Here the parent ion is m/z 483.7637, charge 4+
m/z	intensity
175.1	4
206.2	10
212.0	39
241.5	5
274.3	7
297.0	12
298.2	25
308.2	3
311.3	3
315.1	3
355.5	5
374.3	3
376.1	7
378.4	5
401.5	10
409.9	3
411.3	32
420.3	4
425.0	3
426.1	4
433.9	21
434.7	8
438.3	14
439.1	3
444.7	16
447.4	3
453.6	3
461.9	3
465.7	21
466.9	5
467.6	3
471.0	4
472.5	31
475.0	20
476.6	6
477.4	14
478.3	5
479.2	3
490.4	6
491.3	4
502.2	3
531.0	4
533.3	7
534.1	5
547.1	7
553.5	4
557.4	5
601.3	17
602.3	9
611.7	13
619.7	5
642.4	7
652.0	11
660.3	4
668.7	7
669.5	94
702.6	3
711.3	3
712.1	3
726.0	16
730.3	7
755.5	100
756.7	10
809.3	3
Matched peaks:
m/z 175.1: y1 +R
m/z 274.3: y2 +V
m/z 411.3: y3 +H
m/z 206.2: y3²⁺
m/z 298.2: y5²⁺ +IA
m/z 420.3: y7²⁺ +ED
m/z 533.3: y9²⁺ +LL
m/z 444.7: y11³⁺ +EH
m/z 472.5: b2 +[+229.1629]-LE
m/z 601.3: b3 +Q[+0.9840]
m/z 730.3: b4 +E
m/z 611.7: b8²⁺
m/z 669.5: b9²⁺ +D
m/z 726.0: b10²⁺ +I
Peptide: [+229.1629]-LEQ[+0.9840]EHLLEDIAHVR
Chance of being right: 0.98
Alternatives: -
Error: -3.0 ppm
Intensity explained: 39%
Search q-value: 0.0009
Neutral mass: 1931.026 Da
Order not fixed by the main ion series: L1-E2

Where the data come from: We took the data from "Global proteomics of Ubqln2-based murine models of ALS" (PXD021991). Species listed for the study: Homo sapiens and Mus musculus. Peptides were produced with trypsin as the protease. Fragmented by CID. Fragment masses are of low resolution, good to about 0.5 m/z.